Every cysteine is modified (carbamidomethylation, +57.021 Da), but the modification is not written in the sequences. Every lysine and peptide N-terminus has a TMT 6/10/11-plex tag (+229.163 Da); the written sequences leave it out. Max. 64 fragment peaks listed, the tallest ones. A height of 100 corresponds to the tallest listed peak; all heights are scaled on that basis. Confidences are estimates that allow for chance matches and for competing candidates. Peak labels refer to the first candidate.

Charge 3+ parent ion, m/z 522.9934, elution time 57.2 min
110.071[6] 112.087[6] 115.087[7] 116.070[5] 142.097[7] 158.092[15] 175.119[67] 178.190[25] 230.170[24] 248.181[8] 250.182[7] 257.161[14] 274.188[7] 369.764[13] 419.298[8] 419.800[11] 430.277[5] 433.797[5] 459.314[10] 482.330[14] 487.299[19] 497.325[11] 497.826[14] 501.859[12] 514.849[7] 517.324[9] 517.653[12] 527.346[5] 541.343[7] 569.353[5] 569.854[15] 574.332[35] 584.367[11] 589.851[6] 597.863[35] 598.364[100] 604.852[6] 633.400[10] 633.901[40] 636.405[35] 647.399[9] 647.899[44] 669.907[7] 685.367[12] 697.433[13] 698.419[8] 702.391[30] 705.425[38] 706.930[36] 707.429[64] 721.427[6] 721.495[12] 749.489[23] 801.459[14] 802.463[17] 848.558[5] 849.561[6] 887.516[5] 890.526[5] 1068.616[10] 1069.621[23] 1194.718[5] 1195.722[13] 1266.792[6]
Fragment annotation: 112.09: Imm-R-NH3, 158.09: y1-NH3, 175.12: y1, 230.17: intact tag, 250.18: b2^2, 257.16: y2-NH3, 274.19: y2, 430.28: y4, 482.33: b2-NH3, 487.30: y5, 497.33: b7^2, 569.35: b9^2, 574.33: y6, 597.86: b10^2, 636.41: b4-NH3, 647.40: b11^2, 685.37: y7-NH3, 702.39: y7, 749.49: b5-NH3, 801.46: y8, 848.56: b6-NH3, 1068.62: y11, 1194.72: b10
Proposed sequence: LRPGIVQSGGVVR (confidence 99%)
Mods: only the fixed ones
Calculated mass: 1565.9568 Da
Bond coverage: 9 of 12
Protein match: Basement membrane-specific heparan sulfate proteoglycan core protein (HSPG2, P98160)
Protein positions: 3529-3541
Taxon: Homo sapiens
Observed mass: 1565.958 Da
Specificity: one end was not made by the enzyme
Order not fixed by the main ion series: L1-R2, P3-I5

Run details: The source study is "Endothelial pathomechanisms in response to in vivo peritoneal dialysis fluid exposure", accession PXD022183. Taxon: Homo sapiens. enzyme=trypsin. How were the spectra acquired? On Q Exactive, using HCD.